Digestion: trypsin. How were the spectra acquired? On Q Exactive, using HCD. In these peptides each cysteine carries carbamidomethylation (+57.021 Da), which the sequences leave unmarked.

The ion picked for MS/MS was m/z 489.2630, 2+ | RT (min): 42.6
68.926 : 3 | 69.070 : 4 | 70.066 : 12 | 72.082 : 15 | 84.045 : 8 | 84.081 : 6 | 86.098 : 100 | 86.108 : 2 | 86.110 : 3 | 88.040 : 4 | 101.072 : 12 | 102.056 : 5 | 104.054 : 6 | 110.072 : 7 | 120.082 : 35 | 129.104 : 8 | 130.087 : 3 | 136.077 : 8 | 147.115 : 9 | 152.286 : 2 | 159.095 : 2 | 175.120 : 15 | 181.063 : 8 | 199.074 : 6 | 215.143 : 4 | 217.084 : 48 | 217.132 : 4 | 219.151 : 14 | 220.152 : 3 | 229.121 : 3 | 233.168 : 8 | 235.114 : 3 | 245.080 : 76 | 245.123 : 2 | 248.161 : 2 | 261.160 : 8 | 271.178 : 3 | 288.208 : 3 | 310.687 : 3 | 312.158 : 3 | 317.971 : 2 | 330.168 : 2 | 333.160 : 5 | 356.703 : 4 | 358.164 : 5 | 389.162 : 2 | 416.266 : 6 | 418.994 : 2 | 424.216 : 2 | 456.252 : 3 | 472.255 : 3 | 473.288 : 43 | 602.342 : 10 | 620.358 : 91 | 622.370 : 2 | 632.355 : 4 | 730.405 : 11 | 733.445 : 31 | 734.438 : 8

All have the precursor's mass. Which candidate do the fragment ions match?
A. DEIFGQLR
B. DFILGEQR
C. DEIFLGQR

A, namely DEIFGQLR. b and y ions matched to peaks: 8 for A, 2 for B and 6 for C.

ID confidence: almost certain, 99%
Peaks accounted for:
84.045 imm E-H2O
86.098 imm L/I
88.040 a1
101.072 imm Q
102.056 imm E
120.082 imm F
175.120 y1
217.084 a2
245.080 b2
271.178 y2-NH3
288.208 y2
310.687 y5(2+)
330.168 a3
333.160 internal FGQ
358.164 b3
416.266 y3
473.288 y4
620.358 y5
733.445 y6